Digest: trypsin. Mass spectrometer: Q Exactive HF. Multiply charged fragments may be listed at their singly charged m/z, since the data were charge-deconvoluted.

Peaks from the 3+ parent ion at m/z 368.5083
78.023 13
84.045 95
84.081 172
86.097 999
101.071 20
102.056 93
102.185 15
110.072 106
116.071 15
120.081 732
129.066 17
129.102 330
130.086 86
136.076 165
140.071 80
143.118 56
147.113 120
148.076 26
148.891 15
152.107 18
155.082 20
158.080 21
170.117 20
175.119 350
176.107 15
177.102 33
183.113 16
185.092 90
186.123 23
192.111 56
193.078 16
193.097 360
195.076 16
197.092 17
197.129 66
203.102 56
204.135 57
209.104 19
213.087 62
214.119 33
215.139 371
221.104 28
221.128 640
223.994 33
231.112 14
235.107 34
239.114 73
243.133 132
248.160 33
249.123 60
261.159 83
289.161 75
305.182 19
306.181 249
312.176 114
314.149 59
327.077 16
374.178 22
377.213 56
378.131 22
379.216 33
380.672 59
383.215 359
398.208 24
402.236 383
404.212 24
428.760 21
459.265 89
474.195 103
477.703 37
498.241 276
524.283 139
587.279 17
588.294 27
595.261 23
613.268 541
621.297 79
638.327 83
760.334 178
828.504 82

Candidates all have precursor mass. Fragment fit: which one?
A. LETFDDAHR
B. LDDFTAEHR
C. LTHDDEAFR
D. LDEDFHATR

Answer: A (LETFDDAHR).

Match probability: 99%
Matched peaks: {"y1": 175.119, "y2": 312.176, "y3": 383.215, "y3(2+)": 192.111, "y4": 498.241, "y5": 613.268, "y6": 760.334, "y6(2+)": 380.672, "b2": 243.133, "y5-18": 595.261, "a2": 215.139, "internal-AH": 209.104, "internal-TF-28": 221.128, "internal-TF-18": 231.112, "internal-TF": 249.123, "internal-FDD": 378.131, "Imm-E-18": 84.045, "Imm-L/I": 86.097, "Imm-E": 102.056, "Imm-H": 110.072, "Imm-F": 120.081}